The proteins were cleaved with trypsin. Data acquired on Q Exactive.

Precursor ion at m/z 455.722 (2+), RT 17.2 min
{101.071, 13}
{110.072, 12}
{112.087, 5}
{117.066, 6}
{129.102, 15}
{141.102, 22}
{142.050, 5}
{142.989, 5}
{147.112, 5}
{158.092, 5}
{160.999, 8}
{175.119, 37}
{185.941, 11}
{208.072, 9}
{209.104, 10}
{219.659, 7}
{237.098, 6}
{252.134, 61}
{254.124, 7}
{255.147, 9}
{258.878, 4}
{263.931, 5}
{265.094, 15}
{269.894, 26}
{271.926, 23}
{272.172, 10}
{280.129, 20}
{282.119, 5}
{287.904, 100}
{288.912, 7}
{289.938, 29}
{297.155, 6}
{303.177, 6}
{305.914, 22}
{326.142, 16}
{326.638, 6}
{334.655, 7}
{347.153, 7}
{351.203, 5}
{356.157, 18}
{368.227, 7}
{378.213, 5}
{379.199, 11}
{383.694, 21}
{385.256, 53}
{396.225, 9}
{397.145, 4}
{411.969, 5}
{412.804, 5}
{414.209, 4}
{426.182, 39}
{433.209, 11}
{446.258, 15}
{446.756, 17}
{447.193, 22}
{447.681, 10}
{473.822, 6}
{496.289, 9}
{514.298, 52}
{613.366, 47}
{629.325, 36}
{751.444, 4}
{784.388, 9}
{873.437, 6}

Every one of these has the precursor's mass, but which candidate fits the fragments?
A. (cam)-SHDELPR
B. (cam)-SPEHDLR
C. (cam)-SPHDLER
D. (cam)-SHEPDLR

It's A: (cam)-SHDELPR. Matched fragment ions of the b and y series: 8 for A, 2 for B, 2 for C and 4 for D.

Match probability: 90%
Peak labels:
| m/z | ion |
|---|---|
| 110.072 | immonium H |
| 112.087 | immonium R-NH3 |
| 117.066 | a1+ |
| 158.092 | y1-NH3+ |
| 175.119 | y1+ |
| 254.124 | a2+ |
| 255.147 | y2-NH3+ |
| 272.172 | y2+ |
| 282.119 | b2+ |
| 368.227 | y3-NH3+ |
| 383.694 | y6++ |
| 385.256 | y3+ |
| 397.145 | b3+ |
| 496.289 | y4-H2O+ |
| 514.298 | y4+ |
| 629.325 | y5+ |